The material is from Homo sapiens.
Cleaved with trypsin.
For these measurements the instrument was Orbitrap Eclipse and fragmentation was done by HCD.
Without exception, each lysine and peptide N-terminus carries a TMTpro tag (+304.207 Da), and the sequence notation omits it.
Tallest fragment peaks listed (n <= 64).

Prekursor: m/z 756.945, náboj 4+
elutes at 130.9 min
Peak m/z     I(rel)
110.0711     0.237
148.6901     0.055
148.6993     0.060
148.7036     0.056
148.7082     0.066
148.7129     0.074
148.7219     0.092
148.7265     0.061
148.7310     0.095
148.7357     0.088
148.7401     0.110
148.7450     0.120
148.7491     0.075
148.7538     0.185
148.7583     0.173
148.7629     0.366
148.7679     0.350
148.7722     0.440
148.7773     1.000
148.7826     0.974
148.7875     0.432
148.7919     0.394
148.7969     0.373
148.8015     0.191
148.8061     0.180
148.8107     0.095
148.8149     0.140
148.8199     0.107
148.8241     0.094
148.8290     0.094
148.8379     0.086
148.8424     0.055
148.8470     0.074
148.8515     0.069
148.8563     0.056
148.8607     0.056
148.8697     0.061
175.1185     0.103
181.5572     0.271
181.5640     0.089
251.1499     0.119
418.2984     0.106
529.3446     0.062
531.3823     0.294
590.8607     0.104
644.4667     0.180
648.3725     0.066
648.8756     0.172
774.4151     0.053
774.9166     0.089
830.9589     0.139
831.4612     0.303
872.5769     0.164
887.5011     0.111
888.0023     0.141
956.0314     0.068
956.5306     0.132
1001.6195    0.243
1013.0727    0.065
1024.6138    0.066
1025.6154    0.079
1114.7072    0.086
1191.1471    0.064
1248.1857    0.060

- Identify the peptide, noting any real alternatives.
  LIILDEIHLLHDDRGPVLEALVAR (0.99)

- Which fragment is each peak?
  b2 (531.3823), b6 (1001.6195), Imm-H (110.0711), b3 (644.4667), b5 (872.5769), y16(2+) 13C (888.0023), y15(2+) (830.9589), y17(2+) 13C (956.5306), y16(2+) (887.5011), b1 (418.2984), y11(2+) (590.8607), y1 (175.1185), y14(2+) 13C (774.9166), b7 (1114.7072), y10 13C (1025.6154), y17(2+) (956.0314), y12(2+) (648.3725), y10 (1024.6138), y21(2+) (1191.1471), y5 (529.3446), y14(2+) (774.4151)

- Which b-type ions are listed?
  b1, b2, b3, b5, b6 and b7.

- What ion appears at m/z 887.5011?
  mz=887.5011; ion=y16(2+); description=the last 16 residues (LLHDDRGPVLEALVAR), charge 2+